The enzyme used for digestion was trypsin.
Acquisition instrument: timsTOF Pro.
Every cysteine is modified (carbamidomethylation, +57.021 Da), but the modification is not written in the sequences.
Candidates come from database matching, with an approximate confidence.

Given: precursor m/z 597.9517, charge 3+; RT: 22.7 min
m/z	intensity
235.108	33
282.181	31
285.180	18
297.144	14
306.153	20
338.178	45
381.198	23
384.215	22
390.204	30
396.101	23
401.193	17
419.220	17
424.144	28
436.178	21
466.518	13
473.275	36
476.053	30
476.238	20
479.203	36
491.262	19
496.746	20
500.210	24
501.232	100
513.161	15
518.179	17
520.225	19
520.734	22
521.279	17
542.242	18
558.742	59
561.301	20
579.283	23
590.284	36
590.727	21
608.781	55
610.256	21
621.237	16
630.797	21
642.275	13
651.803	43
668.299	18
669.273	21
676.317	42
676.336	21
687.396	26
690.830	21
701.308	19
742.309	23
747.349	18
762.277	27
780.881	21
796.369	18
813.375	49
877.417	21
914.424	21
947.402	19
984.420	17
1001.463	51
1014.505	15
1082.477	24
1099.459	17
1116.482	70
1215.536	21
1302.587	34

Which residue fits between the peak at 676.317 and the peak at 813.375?
The distance between the peaks is 137.058, which fits the residue mass of histidine (H), 137.059.

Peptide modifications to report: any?
No modification to report.

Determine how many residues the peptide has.
A total of 16 residues.

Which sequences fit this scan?
1. AYAALSVDSTHSNHYR, probability 0.99

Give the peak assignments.
235.108 is b2, 338.178 is y2, 501.232 is y8^2+, 558.742 is y9^2+, 651.803 is y11^2+, 676.317 is y5, 813.375 is y6, 914.424 is y7, 984.420 is y8-NH3, 1001.463 is y8, 1099.459 is y9-NH3, 1116.482 is y9, 1215.536 is y10, 1302.587 is y11

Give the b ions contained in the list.
b2.

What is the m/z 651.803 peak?
m/z: 651.803 | Ion: y11^2+ | Description: the last 11 residues (SVDSTHSNHYR), charge 2+